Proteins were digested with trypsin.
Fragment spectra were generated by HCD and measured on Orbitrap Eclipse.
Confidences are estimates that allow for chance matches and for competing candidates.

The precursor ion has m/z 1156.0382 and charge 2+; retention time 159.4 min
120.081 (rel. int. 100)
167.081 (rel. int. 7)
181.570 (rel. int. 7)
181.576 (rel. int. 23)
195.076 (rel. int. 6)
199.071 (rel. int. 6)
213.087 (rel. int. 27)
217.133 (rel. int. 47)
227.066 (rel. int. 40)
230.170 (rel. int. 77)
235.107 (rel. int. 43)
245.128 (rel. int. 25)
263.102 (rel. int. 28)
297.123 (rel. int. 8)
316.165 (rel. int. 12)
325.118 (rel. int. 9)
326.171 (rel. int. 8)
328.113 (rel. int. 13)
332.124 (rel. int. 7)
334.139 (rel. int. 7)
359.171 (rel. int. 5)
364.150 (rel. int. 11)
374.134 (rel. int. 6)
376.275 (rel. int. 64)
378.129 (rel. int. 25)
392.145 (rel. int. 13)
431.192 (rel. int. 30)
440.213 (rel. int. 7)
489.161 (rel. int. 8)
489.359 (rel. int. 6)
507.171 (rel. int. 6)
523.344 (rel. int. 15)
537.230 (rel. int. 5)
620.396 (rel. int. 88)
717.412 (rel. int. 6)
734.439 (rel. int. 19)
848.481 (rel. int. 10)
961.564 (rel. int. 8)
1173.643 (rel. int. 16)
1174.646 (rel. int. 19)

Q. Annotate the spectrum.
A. 376.275 -> y1, 523.344 -> y2, 620.396 -> y3, 734.439 -> y4, 848.481 -> y5, 961.564 -> y6, 1173.643 -> y8, 392.145 -> b3, 507.171 -> b4, 717.412 -> y4-17, 227.066 -> b2-18, 374.134 -> b3-18, 489.161 -> b4-18, 364.150 -> a3, 213.087 -> int. DP, 217.133 -> int. PF-28, 235.107 -> int. DF-28, 245.128 -> int. PF, 263.102 -> int. DF, 316.165 -> int. PFA, 326.171 -> int. PDL, 328.113 -> int. DPD, 334.139 -> int. FAD, 359.171 -> int. NPF, 378.129 -> int. DFD, 431.192 -> int. PFAD, 440.213 -> int. PDLN, 120.081 -> imm. F, 230.170 -> whole tag, 1174.646 -> y8 iso1

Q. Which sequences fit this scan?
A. [+42.0106]-SDFDSNPFADPDLNNPFK[+229.1629] - 99%